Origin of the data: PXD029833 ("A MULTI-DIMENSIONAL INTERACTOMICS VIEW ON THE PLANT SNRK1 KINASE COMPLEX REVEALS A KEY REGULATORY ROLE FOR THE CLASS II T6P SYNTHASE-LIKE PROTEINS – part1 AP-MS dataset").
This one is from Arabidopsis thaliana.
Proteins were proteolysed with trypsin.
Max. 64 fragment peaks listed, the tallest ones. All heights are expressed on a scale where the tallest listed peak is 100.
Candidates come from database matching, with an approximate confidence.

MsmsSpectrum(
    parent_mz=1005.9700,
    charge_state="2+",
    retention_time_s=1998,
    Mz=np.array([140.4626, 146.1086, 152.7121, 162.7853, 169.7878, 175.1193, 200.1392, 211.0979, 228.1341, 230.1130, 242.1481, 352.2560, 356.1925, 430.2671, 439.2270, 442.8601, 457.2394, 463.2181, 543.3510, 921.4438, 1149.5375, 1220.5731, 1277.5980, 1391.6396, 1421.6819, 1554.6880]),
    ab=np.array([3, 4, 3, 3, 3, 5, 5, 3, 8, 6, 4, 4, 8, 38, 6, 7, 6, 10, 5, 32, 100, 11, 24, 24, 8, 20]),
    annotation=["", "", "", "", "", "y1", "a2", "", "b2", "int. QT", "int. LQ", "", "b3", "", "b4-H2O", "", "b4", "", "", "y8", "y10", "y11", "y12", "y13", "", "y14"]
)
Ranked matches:
  NLQTYNGAPMPSSEQAFR, 0.99
PTMs: none
Elemental formula: C86H131N25O29S
Calculated mass: 2009.9265 Da
Precursor mass error: -0.5 ppm
Share of listed intensity explained: 74%
Backbone bonds with an ion: 9 of 17
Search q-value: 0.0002
Measured neutral mass: 2009.925 Da